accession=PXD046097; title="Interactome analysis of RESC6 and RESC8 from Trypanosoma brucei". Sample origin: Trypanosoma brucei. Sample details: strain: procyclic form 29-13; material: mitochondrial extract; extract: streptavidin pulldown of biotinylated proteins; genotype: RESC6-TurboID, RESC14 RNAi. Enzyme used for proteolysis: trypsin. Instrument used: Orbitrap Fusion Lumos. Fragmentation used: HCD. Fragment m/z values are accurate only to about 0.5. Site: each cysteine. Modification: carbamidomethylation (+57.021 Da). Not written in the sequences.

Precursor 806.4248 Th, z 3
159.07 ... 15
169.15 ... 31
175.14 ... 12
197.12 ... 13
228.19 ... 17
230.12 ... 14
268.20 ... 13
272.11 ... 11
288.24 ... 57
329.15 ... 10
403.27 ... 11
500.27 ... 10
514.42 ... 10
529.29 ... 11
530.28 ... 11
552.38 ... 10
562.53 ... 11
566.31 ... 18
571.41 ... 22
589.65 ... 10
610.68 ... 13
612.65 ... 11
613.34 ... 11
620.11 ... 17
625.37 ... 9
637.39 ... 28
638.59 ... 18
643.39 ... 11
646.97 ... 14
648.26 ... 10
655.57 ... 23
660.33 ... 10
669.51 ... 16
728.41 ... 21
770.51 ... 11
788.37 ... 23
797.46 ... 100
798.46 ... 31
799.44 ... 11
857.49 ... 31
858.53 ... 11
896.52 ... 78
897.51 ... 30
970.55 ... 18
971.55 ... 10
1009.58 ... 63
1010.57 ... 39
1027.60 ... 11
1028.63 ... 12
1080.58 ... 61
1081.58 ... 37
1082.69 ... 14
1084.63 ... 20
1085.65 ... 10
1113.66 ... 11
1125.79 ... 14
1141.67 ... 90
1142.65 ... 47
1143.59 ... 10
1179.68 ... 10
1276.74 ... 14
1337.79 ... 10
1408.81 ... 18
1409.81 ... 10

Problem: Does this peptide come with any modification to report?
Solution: No, none.

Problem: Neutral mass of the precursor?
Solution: Neutral mass = 3 × (m/z − 1.00728) = 2416.253 Da.

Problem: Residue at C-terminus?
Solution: R (arginine).

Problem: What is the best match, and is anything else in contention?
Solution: LRTELDELGGGPVALVCAYDLR
Confidence in the match: 0.99
Not ruled out: none close

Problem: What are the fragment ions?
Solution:
- 175.14: y1
- 288.24: y2
- 403.27: y3
- 500.27: b4
- 514.42: b9++
- 562.53: b11-H2O++
- 566.31: y4
- 571.41: b11++
- 613.34: b5
- 620.11: b12++
- 637.39: y5
- 669.51: b13++
- 728.41: b6
- 797.46: y6
- 798.46: y6 13C
- 857.49: b7
- 858.53: b7 13C
- 896.52: y7
- 897.51: y7 13C
- 970.55: b8
- 971.55: b8 13C
- 1009.58: y8
- 1010.57: y8 13C
- 1027.60: b9
- 1080.58: y9
- 1081.58: y9 13C
- 1084.63: b10
- 1085.65: b10 13C
- 1141.67: b11
- 1142.65: b11 13C
- 1179.68: y10
- 1276.74: y11
- 1337.79: b13
- 1408.81: b14
- 1409.81: b14 13C

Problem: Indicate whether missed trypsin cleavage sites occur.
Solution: Count: 1. Location: after R2.

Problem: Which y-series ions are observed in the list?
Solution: y1, y2, y3, y4, y5, y6, y7, y8, y9, y10 and y11.

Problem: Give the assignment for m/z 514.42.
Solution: m/z 514.42 is labelled b9++, which refers to the first 9 residues (LRTELDELG), charge 2+.

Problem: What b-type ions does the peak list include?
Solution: b4, b5, b6, b7, b8, b9, b10, b11, b12, b13 and b14.